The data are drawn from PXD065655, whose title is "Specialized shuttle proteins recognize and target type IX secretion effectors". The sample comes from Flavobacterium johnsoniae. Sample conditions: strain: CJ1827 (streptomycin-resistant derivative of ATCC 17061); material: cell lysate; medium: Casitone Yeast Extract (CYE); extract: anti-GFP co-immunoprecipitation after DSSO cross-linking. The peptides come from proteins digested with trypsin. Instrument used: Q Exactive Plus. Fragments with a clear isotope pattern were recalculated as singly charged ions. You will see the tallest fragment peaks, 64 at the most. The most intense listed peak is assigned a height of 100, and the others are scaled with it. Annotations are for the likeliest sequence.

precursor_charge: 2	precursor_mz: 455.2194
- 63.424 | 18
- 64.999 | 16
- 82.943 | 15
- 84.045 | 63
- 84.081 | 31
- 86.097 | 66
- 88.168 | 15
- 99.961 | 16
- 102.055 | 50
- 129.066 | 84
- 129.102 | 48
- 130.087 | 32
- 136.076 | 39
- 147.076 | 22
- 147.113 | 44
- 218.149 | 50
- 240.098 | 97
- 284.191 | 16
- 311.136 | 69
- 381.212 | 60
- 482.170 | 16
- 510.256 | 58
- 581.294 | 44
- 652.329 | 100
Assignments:
147.113  y(1) +K
218.149  y(2) +A
381.212  y(3) +Y
510.256  y(4) +E
581.294  y(5) +A
652.329  y(6) +A
129.102  y(1)-H2O
130.087  y(1)-NH3
240.098  b(2)-H2O
311.136  b(3)-H2O
102.055  a(1)
84.045  imm(E-H2O)
84.081  imm(K-NH3)
136.076  imm(Y)
Top hit: EQAAEYAK, probability 0.99
PTMs: none
Molecular formula: C39H60N10O15
Monoisotopic mass: 908.4240 Da
Share of listed intensity explained: 73%
Bond coverage: 6 of 7
Source protein: DUF4038 domain-containing protein (Fjoh_4089, A5FCH7)
Position in protein: 167-174
Organism: Flavobacterium johnsoniae
Precursor neutral mass: 908.424 Da
Residues whose order the peaks leave open: E1-Q2